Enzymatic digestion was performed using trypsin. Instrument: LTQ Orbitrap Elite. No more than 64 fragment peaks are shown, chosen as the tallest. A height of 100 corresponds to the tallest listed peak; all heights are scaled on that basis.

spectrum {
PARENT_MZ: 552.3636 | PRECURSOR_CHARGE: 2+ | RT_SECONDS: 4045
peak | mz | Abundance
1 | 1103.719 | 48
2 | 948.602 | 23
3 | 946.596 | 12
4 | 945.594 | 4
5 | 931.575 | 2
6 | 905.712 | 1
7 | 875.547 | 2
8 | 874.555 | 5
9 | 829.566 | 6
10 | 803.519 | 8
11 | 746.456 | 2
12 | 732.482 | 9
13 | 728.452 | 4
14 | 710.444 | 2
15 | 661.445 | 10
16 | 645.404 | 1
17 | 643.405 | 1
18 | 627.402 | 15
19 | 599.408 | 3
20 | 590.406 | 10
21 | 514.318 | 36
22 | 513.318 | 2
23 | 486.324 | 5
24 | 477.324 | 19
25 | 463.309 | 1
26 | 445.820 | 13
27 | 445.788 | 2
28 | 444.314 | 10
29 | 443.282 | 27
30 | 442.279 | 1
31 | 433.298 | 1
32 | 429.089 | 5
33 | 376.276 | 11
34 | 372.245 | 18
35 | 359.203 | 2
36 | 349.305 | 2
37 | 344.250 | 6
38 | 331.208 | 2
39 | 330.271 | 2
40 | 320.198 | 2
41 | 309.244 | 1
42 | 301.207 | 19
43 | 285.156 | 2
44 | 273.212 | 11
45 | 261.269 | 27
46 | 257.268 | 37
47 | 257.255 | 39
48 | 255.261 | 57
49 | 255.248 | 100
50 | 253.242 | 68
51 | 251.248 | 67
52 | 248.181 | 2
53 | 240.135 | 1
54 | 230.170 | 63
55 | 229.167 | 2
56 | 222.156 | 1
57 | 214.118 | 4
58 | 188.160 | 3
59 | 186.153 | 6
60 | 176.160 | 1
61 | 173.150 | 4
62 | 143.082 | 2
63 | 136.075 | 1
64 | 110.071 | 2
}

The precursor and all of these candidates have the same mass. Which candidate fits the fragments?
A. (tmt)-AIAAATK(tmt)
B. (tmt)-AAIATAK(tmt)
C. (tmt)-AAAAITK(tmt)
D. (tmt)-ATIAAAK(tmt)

Selected: C, (tmt)-AAAAITK(tmt). Matches (b and y ions) = 6 for A, 6 for B, 12 for C and 4 for D.

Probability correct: 0.99
Marked peaks: {"214.118": "internal-AAA", "230.170": "tag ion", "273.212": "a_1", "301.207": "b_1", "344.250": "a_2", "372.245": "b_2", "376.276": "y_1", "443.282": "b_3", "477.324": "y_2", "486.324": "a_4", "514.318": "b_4", "590.406": "y_3", "599.408": "a_5", "627.402": "b_5", "661.445": "y_4", "710.444": "b_6-H2O", "728.452": "b_6", "732.482": "y_5", "803.519": "y_6", "1103.719": "precursor"}